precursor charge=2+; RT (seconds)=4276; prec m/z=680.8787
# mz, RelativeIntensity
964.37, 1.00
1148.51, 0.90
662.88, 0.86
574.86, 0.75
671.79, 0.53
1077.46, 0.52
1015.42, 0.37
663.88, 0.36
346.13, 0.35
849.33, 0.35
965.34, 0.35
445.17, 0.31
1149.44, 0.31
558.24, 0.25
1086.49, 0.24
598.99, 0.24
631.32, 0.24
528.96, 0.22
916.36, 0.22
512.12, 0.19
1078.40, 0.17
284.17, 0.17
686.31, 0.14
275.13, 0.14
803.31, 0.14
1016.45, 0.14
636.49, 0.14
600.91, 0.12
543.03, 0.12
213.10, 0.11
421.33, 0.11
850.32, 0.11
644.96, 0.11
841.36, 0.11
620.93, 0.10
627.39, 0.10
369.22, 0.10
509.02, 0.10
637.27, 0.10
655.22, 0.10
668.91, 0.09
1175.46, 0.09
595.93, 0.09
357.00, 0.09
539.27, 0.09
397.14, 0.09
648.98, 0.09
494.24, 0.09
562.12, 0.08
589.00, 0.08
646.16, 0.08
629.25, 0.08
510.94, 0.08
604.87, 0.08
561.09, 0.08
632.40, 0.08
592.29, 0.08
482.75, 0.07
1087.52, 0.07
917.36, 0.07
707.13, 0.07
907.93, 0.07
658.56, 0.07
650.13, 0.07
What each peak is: 275.13: y(3) +GAK; 346.13: y(4) +A; 445.17: y(5) +V; 558.24: y(6) +L; 629.25: y(7) +A; 686.31: y(8) +G; 849.33: y(9) +M[Dioxidation]; 964.37: y(10) +D; 482.75: y(10)(2+); 1077.46: y(11) +L; 539.27: y(11)(2+); 1148.51: y(12) +A; 574.86: y(12)(2+); 631.32: y(13)(2+) +L; 213.10: b(2) +VL; 284.17: b(3) +A; 397.14: b(4) +L; 512.12: b(5) +D; 803.31: b(8) +M[Dioxidation]GA; 916.36: b(9) +L; 1015.42: b(10) +V; 1086.49: b(11) +A; 494.24: b(5)-H2O; 369.22: a(4); 671.79: parent-H2O(2+); 850.32: y(9) 13C; 917.36: b(9) 13C; 965.34: y(10) 13C; 1016.45: b(10) 13C; 1078.40: y(11) 13C; 1087.52: b(11) 13C; 1149.44: y(12) 13C
Top candidate: VLALDM[Dioxidation]GALVAGAK (0.90)
Precursor mass error: -0.2 ppm | Matched intensity: 67% | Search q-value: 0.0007 | Protein: Chaperone protein ClpB (clpB, P63285) | Position in protein: 237-250 | Species: Escherichia coli | Measured neutral mass: 1359.743 Da | Residues the ladder does not order: G12-K14

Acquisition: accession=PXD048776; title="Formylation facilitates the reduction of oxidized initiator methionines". The sample comes from Escherichia coli. The protein sample was treated with trypsin for digestion. Acquired with CID fragmentation. Low-resolution MS/MS; allow 0.5 m/z on fragment masses.